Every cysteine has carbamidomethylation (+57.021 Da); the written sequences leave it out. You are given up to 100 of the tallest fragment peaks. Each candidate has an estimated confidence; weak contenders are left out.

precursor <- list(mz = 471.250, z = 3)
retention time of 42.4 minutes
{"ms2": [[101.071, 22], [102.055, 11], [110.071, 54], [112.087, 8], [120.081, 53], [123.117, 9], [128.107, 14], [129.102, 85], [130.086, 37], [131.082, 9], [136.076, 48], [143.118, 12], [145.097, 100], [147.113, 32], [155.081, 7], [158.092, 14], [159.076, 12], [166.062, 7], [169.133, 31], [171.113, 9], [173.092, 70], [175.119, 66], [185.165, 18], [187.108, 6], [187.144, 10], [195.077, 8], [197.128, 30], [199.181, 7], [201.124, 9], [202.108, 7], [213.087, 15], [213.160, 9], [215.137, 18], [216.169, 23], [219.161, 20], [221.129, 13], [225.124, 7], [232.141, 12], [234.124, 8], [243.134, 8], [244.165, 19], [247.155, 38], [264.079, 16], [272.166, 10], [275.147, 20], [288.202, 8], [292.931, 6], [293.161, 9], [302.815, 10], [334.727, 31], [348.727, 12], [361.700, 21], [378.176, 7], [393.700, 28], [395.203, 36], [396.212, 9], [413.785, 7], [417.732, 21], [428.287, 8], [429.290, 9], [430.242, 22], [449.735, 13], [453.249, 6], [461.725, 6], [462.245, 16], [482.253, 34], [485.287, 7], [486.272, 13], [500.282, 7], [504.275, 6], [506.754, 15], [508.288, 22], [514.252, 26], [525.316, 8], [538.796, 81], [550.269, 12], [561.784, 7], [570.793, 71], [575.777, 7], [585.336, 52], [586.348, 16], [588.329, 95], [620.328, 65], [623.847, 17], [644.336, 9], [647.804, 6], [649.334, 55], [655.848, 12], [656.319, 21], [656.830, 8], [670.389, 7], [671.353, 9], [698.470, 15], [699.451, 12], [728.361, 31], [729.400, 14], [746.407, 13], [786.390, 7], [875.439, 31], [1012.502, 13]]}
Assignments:
175.119 → y1
449.735 → y7^2+
514.252 → y8^2+
570.793 → y9^2+
620.328 → y10^2+
655.848 → y11^2+
173.092 → b2
158.092 → y1-NH3
417.732 → y7-CH4SO^2+
482.253 → y8-CH4SO^2+
538.796 → y9-CH4SO^2+
561.784 → y9-H2O^2+
588.329 → y10-CH4SO^2+
623.847 → y11-CH4SO^2+
155.081 → b2-H2O
145.097 → a2
244.165 → a3
102.055 → E immonium
112.087 → R-NH3 immonium
120.081 → F immonium
Best candidate: TAVLETM(ox)TAFRR 0.99
Modified residues: oxidation on M7
Chemical formula: C60H102N18O19S
Calculated monoisotopic mass: 1410.7289 Da
Explained intensity: 37%
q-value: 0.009
Organism: Mus musculus
Neutral mass: 1410.728 Da

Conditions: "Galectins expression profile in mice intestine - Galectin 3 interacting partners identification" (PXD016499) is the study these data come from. This sample is of Mus musculus origin. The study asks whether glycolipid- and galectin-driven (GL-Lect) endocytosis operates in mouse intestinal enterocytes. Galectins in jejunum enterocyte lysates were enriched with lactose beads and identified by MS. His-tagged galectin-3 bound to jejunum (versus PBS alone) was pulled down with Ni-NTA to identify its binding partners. Experimental condition: strain: C57BL/6; material: jejunum enterocytes. Digested with trypsin. Note that fragmentation was by HCD.